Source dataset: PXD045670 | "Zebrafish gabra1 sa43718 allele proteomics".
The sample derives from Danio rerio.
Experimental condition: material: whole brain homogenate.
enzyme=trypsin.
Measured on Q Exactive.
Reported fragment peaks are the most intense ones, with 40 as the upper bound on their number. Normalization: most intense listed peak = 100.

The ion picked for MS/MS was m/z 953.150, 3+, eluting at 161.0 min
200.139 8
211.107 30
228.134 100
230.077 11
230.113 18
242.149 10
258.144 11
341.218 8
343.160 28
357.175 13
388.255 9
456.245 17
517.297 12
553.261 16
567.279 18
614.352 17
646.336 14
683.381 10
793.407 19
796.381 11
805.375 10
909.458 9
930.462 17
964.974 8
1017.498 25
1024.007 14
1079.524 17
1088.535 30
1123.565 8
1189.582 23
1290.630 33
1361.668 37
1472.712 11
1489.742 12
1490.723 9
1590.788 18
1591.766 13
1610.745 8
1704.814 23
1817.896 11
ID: LQDQVTELRSENM[+31.9898]KISTQLEFTSK
ID confidence: very low
Could also be: none close
Annotation: b2 242.15, b3 357.18, b5-NH3 567.28, b7-H2O 796.38, b15(2+) 909.46, b14 1704.81, b15 1817.90